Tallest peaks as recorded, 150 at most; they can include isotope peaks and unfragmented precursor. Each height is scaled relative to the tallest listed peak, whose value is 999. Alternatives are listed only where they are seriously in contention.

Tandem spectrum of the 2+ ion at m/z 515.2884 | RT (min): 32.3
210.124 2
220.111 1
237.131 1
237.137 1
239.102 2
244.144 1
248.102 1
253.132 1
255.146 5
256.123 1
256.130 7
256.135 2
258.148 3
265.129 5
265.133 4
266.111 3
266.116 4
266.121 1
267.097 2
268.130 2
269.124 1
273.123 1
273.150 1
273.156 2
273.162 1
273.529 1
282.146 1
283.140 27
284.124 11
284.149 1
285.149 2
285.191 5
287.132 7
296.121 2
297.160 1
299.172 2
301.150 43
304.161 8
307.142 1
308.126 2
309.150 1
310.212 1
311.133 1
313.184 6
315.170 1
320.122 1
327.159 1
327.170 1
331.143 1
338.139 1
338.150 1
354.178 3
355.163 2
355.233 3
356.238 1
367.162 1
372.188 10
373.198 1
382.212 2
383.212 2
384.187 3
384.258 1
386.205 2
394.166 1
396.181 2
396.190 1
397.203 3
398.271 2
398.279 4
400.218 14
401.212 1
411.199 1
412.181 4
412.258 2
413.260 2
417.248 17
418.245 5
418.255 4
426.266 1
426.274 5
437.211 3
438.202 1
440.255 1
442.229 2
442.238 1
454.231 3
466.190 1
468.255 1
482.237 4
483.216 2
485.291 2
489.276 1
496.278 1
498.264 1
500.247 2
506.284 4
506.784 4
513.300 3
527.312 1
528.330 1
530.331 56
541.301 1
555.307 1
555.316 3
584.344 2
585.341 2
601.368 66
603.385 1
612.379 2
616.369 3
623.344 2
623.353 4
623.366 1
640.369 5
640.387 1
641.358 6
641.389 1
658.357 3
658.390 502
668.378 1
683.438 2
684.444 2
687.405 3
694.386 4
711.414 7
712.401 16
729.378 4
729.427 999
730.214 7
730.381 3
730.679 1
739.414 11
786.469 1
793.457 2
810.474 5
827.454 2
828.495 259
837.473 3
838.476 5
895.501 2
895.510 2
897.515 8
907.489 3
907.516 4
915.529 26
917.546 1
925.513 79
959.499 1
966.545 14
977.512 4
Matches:
1. NSVAGALLER, very high, 99%
Precursor error: +0.8 ppm
Share of listed intensity explained: 86%
Bonds covered: 8 of 9
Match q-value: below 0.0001
From protein: Fibrobacter succinogenes major paralogous domain-containing protein (D1632_06880, A0A3M7LBJ6)
Location: 575-584
Stretches of unproven order: E9-R10
Peaks accounted for: internal SVA at 258.148, a3 at 273.156, b3-H2O at 283.140, b3-NH3 at 284.124, y2-NH3 at 287.132, internal VAGA at 299.172, b3 at 301.150, y2 at 304.161, b4-H2O at 354.178, b4-NH3 at 355.163, internal GALL at 355.233, internal GALL iso1 at 356.238, b4 at 372.188, y3-NH3 at 400.218, b5-H2O at 411.199, b5-NH3 at 412.181, y3 at 417.248, y3 iso1 at 418.255, b6-H2O at 482.237, b6-NH3 at 483.216, b6 at 500.247, precursor-H2O(2+) at 506.284, precursor-H2O(2+) iso1 at 506.784, y4-NH3 at 513.300, y4 at 530.331, y5-NH3 at 584.344, y5-NH3 iso1 at 585.341, y5 at 601.368, y6-NH3 at 641.358, y6 at 658.390, y7-H2O at 711.414, y7-NH3 at 712.401, y7 at 729.427, y8 at 828.495, y9-H2O at 897.515, y9 at 915.529

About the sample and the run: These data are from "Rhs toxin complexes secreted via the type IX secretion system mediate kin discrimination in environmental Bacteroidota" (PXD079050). This sample is of Chryseobacterium nematophagum origin. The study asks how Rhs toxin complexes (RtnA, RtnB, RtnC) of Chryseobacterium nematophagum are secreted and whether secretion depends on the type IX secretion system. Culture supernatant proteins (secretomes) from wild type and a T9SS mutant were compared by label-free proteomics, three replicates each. Experimental condition: material: culture supernatant (secreted proteins); genotype: wild type; time: overnight culture; extract: TCA precipitation. The digest was prepared with trypsin. Acquired on timsTOF HT.